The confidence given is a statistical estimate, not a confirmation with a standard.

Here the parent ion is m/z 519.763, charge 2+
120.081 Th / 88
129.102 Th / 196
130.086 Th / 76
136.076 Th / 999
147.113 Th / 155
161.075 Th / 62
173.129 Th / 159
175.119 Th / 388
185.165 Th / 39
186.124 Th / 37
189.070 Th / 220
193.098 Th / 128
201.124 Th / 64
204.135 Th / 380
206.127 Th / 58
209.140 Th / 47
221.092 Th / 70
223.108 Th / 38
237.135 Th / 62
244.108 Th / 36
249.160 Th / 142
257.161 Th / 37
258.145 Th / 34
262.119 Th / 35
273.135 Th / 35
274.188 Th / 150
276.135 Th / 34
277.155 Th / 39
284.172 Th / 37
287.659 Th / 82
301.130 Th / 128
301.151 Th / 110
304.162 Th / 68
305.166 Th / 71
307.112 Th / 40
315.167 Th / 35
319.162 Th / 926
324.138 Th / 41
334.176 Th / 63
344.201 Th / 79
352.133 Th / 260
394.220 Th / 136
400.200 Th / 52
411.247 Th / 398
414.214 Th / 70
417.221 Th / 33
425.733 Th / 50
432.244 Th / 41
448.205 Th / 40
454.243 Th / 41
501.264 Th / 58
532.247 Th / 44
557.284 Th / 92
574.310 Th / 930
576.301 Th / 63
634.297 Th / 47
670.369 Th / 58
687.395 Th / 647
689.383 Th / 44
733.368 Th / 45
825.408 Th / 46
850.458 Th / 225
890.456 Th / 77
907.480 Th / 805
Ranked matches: {"MGYLYHVR": 0.99}
Backbone bonds with an ion: 7 of 7 | Observed mass: 1037.511 Da | Residues whose order the peaks leave open: none
Explained peaks: 136.076 is immonium Y, 161.075 is a2, 175.119 is y1, 189.070 is b2, 193.098 is int. GY-CO, 209.140 is int. HV-CO, 221.092 is int. GY, 237.135 is int. HV, 249.160 is int. YL-CO, 257.161 is y2-NH3, 273.135 is int. YH-CO, 274.188 is y2, 277.155 is int. YL, 287.659 is y4(2+), 301.130 is int. YH, 324.138 is a3, 334.176 is int. GYL, 344.201 is y5(2+), 352.133 is b3, 394.220 is y3-NH3, 400.200 is int. YHV, 411.247 is y3, 414.214 is int. LYH, 417.221 is y6-NH3(2+), 425.733 is y6(2+), 454.243 is y7(2+), 557.284 is y4-NH3, 574.310 is y4, 670.369 is y5-NH3, 687.395 is y5, 850.458 is y6, 890.456 is y7-NH3, 907.480 is y7

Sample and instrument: Species of origin: Homo sapiens. Fragmented using HCD.